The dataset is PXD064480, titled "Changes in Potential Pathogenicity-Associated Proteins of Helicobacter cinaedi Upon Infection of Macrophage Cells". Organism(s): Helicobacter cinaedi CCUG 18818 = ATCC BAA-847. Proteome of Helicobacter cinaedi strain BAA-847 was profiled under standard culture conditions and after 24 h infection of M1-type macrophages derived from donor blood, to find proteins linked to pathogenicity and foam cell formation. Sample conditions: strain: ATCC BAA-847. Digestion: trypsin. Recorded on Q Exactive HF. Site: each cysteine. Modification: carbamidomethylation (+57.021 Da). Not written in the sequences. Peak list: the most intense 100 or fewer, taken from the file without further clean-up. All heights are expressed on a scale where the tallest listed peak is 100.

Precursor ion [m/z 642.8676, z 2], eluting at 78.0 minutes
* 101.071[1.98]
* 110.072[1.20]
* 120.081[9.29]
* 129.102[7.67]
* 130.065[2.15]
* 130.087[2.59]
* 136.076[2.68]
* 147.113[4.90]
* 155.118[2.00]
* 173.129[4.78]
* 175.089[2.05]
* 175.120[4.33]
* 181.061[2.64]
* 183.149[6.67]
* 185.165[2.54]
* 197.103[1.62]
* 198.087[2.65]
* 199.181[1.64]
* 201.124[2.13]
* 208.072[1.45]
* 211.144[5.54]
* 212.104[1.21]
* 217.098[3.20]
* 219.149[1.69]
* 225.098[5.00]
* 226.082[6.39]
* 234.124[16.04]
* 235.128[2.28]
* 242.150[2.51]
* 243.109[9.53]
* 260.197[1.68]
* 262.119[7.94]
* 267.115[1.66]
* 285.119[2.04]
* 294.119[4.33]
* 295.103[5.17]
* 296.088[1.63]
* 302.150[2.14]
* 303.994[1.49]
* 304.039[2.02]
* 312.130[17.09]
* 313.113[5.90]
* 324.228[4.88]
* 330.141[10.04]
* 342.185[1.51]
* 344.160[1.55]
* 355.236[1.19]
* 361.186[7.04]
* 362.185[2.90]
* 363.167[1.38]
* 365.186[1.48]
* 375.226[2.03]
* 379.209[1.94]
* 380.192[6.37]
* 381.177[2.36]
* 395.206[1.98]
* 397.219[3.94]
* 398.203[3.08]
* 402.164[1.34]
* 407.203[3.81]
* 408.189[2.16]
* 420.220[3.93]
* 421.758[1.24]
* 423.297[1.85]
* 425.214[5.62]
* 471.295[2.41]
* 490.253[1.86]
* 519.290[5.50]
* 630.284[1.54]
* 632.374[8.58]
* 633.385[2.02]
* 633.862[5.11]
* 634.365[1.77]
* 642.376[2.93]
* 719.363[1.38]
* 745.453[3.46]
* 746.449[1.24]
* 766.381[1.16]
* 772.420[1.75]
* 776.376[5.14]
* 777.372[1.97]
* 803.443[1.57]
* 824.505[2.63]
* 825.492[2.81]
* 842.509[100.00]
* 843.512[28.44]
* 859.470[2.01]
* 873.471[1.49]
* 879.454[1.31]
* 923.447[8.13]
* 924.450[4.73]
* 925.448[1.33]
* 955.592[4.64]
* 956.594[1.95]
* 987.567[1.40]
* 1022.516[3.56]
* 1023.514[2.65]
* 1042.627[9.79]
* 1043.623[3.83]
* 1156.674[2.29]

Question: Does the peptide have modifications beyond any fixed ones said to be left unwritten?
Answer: No.

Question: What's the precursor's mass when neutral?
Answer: 1283.721 Da, where the mass equals 2 times (m/z − 1.00728).

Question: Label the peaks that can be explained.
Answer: y8 at 842.509 | y8 iso1 at 843.512 | b3-H2O at 312.130 | b3 at 330.141 | y10 at 1042.627 | b2 at 243.109 | y6 at 632.374 | int. IP-CO at 183.149 | b2-NH3 at 226.082 | b3-NH3 at 313.113 | b4-H2O at 425.214 | int. IP at 211.144 | y5 at 519.290 | precursor-H2O²⁺ at 633.862 | b2-H2O at 225.098 | int. IPI at 324.228 | int. SI-CO at 173.129 | y9 at 955.592 | y1 at 175.120 | y4 at 420.220 | y10 iso1 at 1043.623 | y7 at 745.453 | y8-H2O at 824.505 | y11 at 1156.674 | a3 at 302.150 | int. SI at 201.124 | a1 at 101.071 | y9 iso1 at 956.594 | int. PIIV at 423.297 | precursor-H2O²⁺ iso1 at 634.365 | y8²⁺ at 421.758

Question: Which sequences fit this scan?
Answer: QNSIPIIVSSAR
Confidence: 99%
Runners-up: none in contention
Likely co-fragmented peptide: NFVFGTQDVEK/2 at m/z 642.32, with y1 at 147.113 | b2 at 262.119 | b3 at 361.186 | y3 at 375.226 | y4 at 490.253 | y6 at 719.363 | y7 at 776.376 | y8 at 923.447 | y9 at 1022.516